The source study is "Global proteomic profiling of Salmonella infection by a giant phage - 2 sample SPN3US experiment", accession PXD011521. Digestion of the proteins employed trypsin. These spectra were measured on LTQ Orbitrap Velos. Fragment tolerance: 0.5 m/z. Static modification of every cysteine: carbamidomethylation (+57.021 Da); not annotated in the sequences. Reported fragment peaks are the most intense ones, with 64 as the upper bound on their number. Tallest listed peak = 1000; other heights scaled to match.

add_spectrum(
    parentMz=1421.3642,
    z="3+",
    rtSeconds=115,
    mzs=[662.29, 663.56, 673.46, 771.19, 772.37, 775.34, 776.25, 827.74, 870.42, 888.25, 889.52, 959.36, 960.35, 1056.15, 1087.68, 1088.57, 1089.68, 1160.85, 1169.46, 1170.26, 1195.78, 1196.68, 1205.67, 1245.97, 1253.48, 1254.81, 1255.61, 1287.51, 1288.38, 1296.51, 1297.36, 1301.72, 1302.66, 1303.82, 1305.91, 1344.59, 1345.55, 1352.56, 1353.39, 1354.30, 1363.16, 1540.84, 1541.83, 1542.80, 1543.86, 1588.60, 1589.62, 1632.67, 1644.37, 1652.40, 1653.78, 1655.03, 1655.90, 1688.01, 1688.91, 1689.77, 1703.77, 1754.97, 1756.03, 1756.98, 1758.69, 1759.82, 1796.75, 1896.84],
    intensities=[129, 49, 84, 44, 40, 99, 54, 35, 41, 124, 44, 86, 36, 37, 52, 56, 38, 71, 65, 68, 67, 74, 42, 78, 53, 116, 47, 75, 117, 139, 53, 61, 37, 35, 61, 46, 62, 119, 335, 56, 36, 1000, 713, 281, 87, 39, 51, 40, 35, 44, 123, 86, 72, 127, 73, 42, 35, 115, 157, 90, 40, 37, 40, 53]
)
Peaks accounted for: 673.46 = y6; 1087.68 = y10; 1301.72 = y12; 1540.84 = y15; 1653.78 = y16; 1754.97 = y17; 1288.38 = y25(2+); 1652.40 = y31(2+); 1688.01 = y32(2+); 662.29 = b6; 775.34 = b7; 888.25 = b8; 959.36 = b9; 1088.57 = b10; 1345.55 = b12; 1758.69 = b16; 1169.46 = b21(2+); 1254.81 = b23(2+); 870.42 = b8-H2O; 1352.56 = b25-H2O(2+); 1296.51 = b24-H2O(2+) or b24-NH3(2+); 776.25 = b7 13C; 960.35 = b9 13C; 1089.68 = b10 13C; 1302.66 = y12 13C; 1541.83 = y15 13C; 1759.82 = b16 13C
Peptide matches: {"CGDAQ[-17.0265]M[+15.9949]LLAEEQTQLAHLNNTAVTIPAATLSDLVAQQAQK": "long shot"}
Precursor neutral mass: 4261.071 Da